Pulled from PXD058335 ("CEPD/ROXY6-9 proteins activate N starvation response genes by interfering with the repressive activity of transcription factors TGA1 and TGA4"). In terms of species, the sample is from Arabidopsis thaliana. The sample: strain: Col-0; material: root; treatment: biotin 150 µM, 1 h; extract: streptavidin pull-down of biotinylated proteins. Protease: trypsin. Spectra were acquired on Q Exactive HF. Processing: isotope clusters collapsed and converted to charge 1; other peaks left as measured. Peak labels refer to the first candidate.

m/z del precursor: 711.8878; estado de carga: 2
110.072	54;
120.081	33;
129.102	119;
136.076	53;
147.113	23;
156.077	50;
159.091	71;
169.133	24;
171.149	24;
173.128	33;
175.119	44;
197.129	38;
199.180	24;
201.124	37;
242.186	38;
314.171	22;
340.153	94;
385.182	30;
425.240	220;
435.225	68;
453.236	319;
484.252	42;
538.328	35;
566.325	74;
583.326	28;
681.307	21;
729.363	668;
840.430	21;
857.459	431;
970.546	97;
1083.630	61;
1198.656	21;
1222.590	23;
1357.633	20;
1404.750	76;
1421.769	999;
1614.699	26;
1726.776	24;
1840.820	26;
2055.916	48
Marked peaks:
* 175.12 = y1+
* 729.36 = y6+
* 857.46 = y7+
* 970.55 = y8+
* 1083.63 = y9+
* 1198.66 = y10+
* 340.15 = b3+
* 453.24 = b4+
* 566.33 = b5+
* 840.43 = y7-NH3+
* 435.23 = b4-H2O+
* 197.13 = a2+
* 425.24 = a4+
* 538.33 = a5+
* 242.19 = internal IK
Potential peptides: {"[-17.0265]-QLDLIKPNQQSR": "99%"}
Mods: cyclisation to pyroglutamate on the N-terminus | Chemical formula: C61H103N19O20 | Monoisotopic mass: 1421.7627 Da | Precursor mass error: -1.1 ppm | Intensity explained: 54% | Measured neutral mass: 1421.761 Da